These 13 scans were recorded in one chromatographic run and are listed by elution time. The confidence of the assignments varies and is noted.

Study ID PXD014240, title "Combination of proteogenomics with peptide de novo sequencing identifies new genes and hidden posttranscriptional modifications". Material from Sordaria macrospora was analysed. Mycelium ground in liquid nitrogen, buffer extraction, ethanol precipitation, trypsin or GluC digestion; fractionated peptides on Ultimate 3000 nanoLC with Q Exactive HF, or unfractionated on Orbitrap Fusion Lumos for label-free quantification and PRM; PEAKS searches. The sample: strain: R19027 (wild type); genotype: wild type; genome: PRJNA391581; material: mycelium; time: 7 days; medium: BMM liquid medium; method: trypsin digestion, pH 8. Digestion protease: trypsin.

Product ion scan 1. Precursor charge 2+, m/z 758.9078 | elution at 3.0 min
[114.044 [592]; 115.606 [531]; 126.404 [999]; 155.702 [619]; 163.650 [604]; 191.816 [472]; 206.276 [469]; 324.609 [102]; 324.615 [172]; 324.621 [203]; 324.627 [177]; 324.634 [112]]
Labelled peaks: none made
Rank 1: unassigned

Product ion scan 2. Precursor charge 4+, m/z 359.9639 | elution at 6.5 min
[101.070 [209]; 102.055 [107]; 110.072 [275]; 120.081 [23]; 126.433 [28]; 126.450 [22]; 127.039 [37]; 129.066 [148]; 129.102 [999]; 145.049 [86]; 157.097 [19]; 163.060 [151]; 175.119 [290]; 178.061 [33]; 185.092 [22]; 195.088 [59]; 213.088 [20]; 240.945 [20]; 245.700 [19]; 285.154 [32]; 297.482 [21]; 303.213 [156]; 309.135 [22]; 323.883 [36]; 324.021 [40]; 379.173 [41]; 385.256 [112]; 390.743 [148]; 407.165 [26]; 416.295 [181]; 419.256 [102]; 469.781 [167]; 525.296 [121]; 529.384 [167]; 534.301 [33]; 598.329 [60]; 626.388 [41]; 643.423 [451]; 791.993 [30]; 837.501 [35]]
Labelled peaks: none made
Rank 1: unassigned

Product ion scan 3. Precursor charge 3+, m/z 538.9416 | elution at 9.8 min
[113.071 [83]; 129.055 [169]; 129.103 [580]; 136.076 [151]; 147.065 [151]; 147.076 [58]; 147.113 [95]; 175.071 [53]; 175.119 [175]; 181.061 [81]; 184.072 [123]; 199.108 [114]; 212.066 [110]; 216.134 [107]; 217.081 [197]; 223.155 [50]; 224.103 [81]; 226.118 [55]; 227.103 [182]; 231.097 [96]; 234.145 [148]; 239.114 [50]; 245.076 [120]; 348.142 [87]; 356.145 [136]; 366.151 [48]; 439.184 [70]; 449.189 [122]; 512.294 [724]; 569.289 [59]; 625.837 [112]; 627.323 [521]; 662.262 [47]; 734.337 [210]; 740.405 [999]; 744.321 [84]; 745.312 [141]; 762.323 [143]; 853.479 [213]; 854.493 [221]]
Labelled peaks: none made
Rank 1: unknown

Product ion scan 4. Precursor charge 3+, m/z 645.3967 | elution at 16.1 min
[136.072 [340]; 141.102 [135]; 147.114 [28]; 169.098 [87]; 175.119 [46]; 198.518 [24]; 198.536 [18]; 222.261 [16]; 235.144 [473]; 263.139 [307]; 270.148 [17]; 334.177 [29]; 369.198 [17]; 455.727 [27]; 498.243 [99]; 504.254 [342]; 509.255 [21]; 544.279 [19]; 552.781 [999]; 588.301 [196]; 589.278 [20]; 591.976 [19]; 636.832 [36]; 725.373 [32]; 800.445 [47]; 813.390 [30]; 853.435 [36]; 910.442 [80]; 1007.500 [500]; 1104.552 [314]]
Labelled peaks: none made
Rank 1: none found

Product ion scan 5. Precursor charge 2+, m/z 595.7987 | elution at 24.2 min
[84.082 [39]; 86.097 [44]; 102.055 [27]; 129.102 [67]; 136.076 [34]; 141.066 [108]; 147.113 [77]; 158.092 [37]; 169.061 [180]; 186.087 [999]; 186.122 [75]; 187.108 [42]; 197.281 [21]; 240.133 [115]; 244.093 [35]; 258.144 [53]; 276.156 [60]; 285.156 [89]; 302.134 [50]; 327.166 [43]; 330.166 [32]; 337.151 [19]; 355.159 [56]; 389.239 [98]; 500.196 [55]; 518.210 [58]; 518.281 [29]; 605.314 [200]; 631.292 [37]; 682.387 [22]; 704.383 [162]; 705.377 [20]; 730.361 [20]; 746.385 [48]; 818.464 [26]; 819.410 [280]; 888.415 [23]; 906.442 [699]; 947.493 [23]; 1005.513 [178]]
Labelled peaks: 147.11 [y1]; 705.38 [y6]; 818.46 [y7]; 947.49 [y8]; 244.09 [b2]; 129.10 [y1-H2O]; 84.08 [imm. K-NH3]; 86.10 [imm. L/I]; 102.06 [imm. E]
Rank 1: NEELQSELTK (prob. 0.75)

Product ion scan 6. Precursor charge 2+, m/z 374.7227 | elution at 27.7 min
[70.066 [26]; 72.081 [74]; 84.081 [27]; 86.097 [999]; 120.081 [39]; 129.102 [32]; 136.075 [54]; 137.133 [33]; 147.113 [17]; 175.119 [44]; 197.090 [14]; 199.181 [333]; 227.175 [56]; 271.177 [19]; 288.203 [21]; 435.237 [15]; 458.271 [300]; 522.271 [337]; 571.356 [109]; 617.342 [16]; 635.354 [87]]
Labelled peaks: 147.11 [y1]; 522.27 [y5]; 635.35 [y6]; 227.18 [b2]; 129.10 [y1-H2O]; 199.18 [a2]; 84.08 [imm. K-NH3]; 86.10 [imm. L/I]; 120.08 [imm. F]
Rank 1: IIFNGGK (prob. 0.45)

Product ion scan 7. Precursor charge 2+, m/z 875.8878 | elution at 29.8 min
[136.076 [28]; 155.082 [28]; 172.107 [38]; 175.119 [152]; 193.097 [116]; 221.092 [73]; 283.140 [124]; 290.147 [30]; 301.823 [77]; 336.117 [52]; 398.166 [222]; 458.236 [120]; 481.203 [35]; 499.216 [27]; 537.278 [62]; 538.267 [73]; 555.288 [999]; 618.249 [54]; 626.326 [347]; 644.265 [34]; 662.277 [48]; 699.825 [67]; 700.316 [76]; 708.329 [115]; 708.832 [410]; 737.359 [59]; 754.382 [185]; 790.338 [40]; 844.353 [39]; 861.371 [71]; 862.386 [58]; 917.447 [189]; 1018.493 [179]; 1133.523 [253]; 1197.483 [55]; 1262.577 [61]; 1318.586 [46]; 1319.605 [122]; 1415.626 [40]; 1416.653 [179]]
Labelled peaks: none made
Rank 1: not identified
Some peaks fit a peptide that may have been co-isolated: GYDPGQNTYQAPPADR, 2+, precursor 875.39. Ions: 175.12 [y1]; 221.09 [b2]; 290.15 [y2]; 336.12 [b3]; 458.24 [y4]; 555.29 [y5]; 618.25 [b6]; 626.33 [y6]; 754.38 [y7]; 917.45 [y8]; 1018.49 [y9]

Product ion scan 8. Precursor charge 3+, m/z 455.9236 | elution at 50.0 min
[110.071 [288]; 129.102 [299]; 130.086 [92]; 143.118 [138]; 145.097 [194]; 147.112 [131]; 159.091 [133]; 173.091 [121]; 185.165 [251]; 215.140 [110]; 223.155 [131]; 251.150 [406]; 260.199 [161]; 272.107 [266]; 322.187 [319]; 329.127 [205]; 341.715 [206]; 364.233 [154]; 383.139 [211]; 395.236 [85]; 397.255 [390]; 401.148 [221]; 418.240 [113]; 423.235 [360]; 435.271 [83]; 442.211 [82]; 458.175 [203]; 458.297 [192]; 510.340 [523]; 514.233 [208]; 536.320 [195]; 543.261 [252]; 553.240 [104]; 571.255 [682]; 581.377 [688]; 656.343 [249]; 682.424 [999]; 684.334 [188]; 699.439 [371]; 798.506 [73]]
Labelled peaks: none made
Rank 1: no reliable match

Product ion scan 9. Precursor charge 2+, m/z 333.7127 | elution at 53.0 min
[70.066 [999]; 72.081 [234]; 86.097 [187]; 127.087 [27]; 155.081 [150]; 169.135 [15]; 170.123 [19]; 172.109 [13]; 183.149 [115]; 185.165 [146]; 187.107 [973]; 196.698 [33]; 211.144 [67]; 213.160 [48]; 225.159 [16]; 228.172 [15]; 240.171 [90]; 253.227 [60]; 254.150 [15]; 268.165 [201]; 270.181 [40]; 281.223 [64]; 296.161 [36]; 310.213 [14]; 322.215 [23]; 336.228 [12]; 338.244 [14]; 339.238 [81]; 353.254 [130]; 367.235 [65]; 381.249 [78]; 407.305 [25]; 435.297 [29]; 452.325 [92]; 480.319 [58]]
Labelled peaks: none made
Rank 1: unassigned

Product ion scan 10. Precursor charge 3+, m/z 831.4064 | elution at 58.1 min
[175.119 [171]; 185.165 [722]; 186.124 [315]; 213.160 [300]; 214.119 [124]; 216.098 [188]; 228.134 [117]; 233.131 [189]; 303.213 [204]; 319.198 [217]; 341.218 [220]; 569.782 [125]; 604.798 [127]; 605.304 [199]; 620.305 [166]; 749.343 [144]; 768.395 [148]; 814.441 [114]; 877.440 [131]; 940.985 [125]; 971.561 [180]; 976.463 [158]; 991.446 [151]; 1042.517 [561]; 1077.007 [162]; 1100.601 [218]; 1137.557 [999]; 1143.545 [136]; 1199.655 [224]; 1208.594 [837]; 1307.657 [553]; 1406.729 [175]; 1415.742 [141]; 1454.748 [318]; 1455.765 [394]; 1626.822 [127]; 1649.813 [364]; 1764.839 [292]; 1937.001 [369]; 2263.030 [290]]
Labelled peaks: none made
Rank 1: unidentified
Some peaks fit a peptide that may have been co-isolated: LVQSNWDNQVVAPYKEWDTAK, 3+, precursor 831.08. Ions: 213.16 [b2]; 319.20 [y3]; 341.22 [b3]; 620.31 [y5]; 749.34 [y6]; 877.44 [y7]; 1137.56 [y9]; 1208.59 [y10]; 1307.66 [y11]; 1406.73 [y12]

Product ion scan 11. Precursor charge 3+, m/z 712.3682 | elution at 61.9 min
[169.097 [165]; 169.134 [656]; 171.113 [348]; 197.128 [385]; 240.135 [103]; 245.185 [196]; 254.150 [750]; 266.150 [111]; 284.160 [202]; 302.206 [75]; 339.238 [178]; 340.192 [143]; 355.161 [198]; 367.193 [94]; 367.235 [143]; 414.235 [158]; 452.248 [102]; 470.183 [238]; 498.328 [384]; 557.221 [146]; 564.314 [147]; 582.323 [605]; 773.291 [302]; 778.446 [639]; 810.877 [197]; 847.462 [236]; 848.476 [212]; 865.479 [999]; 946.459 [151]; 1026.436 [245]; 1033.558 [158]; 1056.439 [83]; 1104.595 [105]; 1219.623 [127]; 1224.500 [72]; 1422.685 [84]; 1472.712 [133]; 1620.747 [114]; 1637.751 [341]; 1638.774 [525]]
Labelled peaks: none made
Rank 1: none found

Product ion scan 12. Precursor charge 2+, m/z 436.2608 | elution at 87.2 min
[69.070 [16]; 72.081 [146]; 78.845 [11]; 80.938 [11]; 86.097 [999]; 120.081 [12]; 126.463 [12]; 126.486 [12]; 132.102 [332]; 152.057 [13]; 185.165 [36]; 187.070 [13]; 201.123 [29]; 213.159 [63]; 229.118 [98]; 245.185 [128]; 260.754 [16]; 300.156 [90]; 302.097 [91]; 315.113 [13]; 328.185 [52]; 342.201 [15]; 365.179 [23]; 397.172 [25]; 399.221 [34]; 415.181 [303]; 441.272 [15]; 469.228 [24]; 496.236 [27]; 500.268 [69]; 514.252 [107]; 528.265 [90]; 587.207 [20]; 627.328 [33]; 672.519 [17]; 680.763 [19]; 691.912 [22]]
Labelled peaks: none made
Rank 1: no peptide assigned

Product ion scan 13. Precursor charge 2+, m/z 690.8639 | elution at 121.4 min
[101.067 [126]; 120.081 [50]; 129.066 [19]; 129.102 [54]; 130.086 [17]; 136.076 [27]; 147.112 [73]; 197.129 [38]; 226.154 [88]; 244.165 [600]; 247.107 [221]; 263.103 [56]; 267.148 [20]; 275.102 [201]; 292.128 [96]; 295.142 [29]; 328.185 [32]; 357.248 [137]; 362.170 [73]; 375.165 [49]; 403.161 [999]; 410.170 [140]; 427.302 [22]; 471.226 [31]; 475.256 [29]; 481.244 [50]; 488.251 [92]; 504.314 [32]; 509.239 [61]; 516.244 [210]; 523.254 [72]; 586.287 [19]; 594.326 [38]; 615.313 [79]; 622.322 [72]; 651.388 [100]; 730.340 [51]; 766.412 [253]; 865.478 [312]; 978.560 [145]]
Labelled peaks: none made
Rank 1: not identified